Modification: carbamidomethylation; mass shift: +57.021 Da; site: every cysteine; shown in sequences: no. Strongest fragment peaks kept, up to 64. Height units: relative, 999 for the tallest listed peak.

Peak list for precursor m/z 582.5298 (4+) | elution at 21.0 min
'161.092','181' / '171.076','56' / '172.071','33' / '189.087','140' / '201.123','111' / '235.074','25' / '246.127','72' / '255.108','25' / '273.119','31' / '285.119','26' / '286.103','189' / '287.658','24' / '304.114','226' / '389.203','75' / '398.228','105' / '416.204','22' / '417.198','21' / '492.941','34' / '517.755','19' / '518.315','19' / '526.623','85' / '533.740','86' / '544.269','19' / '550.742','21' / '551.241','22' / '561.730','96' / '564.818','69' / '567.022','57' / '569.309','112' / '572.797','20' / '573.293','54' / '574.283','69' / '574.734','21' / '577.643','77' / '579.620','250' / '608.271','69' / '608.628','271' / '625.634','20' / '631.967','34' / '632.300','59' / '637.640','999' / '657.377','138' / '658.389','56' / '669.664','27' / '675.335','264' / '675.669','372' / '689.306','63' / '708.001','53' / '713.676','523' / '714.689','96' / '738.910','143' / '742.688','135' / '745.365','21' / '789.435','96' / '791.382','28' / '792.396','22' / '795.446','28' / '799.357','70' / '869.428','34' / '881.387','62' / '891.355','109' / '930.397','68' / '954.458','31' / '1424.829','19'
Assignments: 161.092 (a2+) | 171.076 (b2-H2O+) | 189.087 (b2+) | 201.123 (internal-IS) | 286.103 (b3-H2O+) | 287.658 (y5++) | 304.114 (b3+) | 389.203 (a4+) | 416.204 (y7++) | 417.198 (b4+) | 579.620 (y15+++) | 608.628 (y16+++) | 637.640 (y17+++) | 675.335 (y18+++) | 675.669 (y18+++ isotope) | 713.676 (y19+++) | 742.688 (y20+++)
Potential peptides:
1. TSDISSPIGSHREEQEGREGR	probable
Calculated monoisotopic mass: 2326.0898 Da | Explained intensity: 60% | Cleavages seen: 8 of 20 | From protein: Zinc finger protein Rlf (RLF, Q13129) | Residues: 1268-1288 | Taxon: Homo sapiens

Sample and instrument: The sample comes from Homo sapiens. The sample: strain: U2OS; treatment: hydroxyurea; time: 2 h; extract: His10-SUMO-2 conjugate purification (denaturing). The protease here was trypsin. Fragmentation technique: HCD.